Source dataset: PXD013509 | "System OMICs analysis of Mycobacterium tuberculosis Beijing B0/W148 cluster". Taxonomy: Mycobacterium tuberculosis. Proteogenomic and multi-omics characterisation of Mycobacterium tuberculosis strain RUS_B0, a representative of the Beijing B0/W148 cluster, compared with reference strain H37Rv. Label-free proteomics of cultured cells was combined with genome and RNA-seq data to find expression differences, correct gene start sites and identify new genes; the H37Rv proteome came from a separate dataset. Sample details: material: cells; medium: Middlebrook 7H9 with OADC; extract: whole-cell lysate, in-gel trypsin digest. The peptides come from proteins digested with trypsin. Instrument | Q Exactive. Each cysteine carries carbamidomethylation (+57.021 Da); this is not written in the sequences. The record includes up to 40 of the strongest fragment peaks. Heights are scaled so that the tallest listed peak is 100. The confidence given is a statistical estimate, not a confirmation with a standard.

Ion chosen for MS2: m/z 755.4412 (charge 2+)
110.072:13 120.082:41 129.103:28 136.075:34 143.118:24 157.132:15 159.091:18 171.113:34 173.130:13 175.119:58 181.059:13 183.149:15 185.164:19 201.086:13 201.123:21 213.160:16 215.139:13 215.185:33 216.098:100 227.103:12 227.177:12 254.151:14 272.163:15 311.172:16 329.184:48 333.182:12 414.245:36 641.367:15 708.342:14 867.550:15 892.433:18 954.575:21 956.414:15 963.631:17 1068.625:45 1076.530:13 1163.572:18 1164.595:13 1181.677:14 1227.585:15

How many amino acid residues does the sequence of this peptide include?
Number of residues: 14.

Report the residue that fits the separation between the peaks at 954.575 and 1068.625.
They sit 114.050 apart, and that matches asparagine (N) (residue mass 114.043).

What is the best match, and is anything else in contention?
SQLLNSLLNLPAAR, probability 0.99

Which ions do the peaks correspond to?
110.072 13 none
120.082 41 none
129.103 28 none
136.075 34 none
143.118 24 none
157.132 15 none
159.091 18 none
171.113 34 none
173.130 13 none
175.119 58 y1
181.059 13 none
183.149 15 none
185.164 19 none
201.086 13 none
201.123 21 none
213.160 16 none
215.139 13 none
215.185 33 none
216.098 100 b2
227.103 12 none
227.177 12 none
254.151 14 none
272.163 15 none
311.172 16 b3-18
329.184 48 b3
333.182 12 none
414.245 36 y4
641.367 15 y6
708.342 14 none
867.550 15 y8
892.433 18 none
954.575 21 y9
956.414 15 none
963.631 17 none
1068.625 45 y10
1076.530 13 none
1163.572 18 none
1164.595 13 none
1181.677 14 y11
1227.585 15 none